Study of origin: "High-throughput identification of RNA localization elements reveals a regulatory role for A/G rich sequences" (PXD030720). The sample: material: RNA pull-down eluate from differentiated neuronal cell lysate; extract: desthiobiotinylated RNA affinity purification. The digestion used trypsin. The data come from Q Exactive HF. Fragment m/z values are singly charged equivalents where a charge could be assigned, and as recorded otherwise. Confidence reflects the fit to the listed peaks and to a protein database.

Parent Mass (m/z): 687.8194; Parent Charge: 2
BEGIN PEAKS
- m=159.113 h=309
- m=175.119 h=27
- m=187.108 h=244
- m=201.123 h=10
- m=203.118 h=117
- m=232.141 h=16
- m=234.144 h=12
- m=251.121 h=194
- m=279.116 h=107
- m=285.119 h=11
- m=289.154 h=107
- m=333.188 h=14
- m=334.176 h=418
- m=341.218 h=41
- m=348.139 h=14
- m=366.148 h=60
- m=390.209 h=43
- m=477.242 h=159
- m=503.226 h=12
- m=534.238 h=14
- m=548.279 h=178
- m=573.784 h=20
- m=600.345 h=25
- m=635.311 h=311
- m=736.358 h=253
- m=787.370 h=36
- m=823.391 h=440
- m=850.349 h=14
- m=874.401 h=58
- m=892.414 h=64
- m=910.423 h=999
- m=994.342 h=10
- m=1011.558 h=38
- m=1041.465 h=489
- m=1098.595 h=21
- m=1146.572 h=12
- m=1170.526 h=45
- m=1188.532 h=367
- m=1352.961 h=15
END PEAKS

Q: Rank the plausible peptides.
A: SVFMSSTSASGTGR (high, 99%)

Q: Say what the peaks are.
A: y1 (175.119); y2 (232.141); y3 (333.188); y4 (390.209); y5 (477.242); y6 (548.279); y7 (635.311); y8 (736.358); y9 (823.391); y10 (910.423); y11 (1041.465); y12 (1188.532); b2 (187.108); b3 (334.176); y10-H2O (892.414); y12-H2O (1170.526); b5-H2O (534.238); a2 (159.113); FM-CO internal (251.121); FM internal (279.116); FMS-H2O internal (348.139); FMS internal (366.148)